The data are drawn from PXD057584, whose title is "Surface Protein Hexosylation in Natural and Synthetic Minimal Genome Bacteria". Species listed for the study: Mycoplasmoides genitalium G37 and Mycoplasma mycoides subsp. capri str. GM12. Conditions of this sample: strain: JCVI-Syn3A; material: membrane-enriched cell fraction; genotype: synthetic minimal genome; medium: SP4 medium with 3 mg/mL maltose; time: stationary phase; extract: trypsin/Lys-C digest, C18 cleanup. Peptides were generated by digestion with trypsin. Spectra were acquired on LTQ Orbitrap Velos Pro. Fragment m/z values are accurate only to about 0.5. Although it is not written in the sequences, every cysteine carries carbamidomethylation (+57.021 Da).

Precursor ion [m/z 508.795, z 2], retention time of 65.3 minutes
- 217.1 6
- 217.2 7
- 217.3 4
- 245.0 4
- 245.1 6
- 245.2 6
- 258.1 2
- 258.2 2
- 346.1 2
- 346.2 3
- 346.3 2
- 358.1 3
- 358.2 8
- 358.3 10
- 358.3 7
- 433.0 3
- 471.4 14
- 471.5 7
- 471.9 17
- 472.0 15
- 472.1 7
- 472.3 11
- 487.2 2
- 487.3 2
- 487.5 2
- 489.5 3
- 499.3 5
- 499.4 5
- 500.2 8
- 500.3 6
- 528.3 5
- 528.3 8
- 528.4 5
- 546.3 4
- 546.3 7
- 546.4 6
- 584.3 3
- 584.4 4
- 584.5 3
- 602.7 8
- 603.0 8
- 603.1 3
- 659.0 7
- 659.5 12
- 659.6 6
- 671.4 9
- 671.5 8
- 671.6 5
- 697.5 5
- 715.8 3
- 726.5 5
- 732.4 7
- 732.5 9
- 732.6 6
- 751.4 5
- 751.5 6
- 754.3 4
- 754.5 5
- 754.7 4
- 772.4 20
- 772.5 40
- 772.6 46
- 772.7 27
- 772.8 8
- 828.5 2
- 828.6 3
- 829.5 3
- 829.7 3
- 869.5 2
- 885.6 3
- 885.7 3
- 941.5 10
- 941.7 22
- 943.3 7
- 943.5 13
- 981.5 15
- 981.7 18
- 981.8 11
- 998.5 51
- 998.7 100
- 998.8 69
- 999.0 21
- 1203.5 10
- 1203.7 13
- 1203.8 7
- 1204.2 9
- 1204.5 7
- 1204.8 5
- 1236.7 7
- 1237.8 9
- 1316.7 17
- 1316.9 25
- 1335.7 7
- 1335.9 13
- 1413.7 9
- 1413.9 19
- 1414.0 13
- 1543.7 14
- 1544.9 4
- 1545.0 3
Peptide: MLTSILNPK (0.90)
Mods: none
Theoretical neutral mass: 1015.5736 Da
Matched intensity: 14%
Protein: Metallo-beta-lactamase superfamily protein (TS59_0332, A0AAE2EJF7)
Residues: 370-378
Order not fixed by the main ion series: N7-K9
Fragment assignments: 772.6 y7, 471.4 y4, 659.5 b6, 358.3 y3, 671.4 y6, 500.2 precursor-H2O²⁺, 528.3 b5-H2O, 546.3 b5, 217.2 a2, 245.2 b2, 754.5 y7-H2O, 584.4 y5, 885.6 y8, 346.2 b3